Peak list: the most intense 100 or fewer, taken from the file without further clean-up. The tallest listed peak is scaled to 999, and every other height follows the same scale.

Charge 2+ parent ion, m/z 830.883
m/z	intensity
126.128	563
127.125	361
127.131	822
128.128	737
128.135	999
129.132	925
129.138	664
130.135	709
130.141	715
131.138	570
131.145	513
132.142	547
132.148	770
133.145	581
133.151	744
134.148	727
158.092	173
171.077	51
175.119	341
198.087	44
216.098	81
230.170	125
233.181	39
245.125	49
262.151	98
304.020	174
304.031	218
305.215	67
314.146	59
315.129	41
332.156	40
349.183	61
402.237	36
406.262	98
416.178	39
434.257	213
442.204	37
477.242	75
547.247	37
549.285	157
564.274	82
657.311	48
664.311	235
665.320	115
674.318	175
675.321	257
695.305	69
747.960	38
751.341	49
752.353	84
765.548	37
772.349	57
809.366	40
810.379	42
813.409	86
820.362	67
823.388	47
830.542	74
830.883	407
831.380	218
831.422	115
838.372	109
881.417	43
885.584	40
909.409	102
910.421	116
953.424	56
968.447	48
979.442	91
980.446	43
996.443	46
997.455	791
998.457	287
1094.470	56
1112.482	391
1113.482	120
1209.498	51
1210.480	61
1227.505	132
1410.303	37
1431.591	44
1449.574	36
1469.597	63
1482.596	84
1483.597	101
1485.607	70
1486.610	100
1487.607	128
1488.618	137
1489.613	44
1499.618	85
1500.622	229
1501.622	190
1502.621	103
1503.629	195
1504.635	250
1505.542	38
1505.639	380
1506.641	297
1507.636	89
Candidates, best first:
* [TMTpro]-EDDSSASTSQSSR, probability 0.99
Elemental formula: C57[13C]7H106N18[15N]2O31; Matched intensity: 78%; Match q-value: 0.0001
Assigned peaks:
- 175.119: y1
- 262.151: y2
- 349.183: y3
- 477.242: y4
- 564.274: y5
- 752.353: y7
- 823.388: y8
- 910.421: y9
- 997.455: y10
- 1112.482: y11
- 1227.505: y12
- 434.257: b1
- 549.285: b2
- 664.311: b3
- 751.341: b4
- 838.372: b5
- 909.409: b6
- 996.443: b7
- 158.092: y1-NH3
- 245.125: y2-NH3
- 332.156: y3-NH3
- 547.247: y5-NH3
- 979.442: y10-H2O
- 1094.470: y11-H2O
- 1209.498: y12-H2O
- 1210.480: y12-NH3
- 820.362: b5-H2O
- 406.262: a1
- 810.379: a5
- 881.417: a6
- 968.447: a7
- 830.883: p++
- 198.087: int(SQ-H2O)
- 216.098: int(SQ)
- 305.215: cleaved tag
- 126.128: tag reporter
- 127.125: tag reporter
- 127.131: tag reporter
- 128.128: tag reporter
- 128.135: tag reporter
- 129.132: tag reporter
- 129.138: tag reporter
- 130.135: tag reporter
- 130.141: tag reporter
- 131.138: tag reporter
- 131.145: tag reporter
- 132.142: tag reporter
- 132.148: tag reporter
- 133.145: tag reporter
- 133.151: tag reporter
- 134.148: tag reporter
- 665.320: b3 isotope
- 831.380: p++ isotope
- 980.446: y10-H2O isotope
- 998.457: y10 isotope
- 1113.482: y11 isotope

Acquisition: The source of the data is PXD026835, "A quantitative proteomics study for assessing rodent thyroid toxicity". Species of origin: Rattus norvegicus. Sample conditions: strain: Wistar (RjHan:WI), male; material: liver; fraction: 2. Digestion was done with trypsin. The mass spectrometer used was Q Exactive HF, with HCD as the fragmentation method.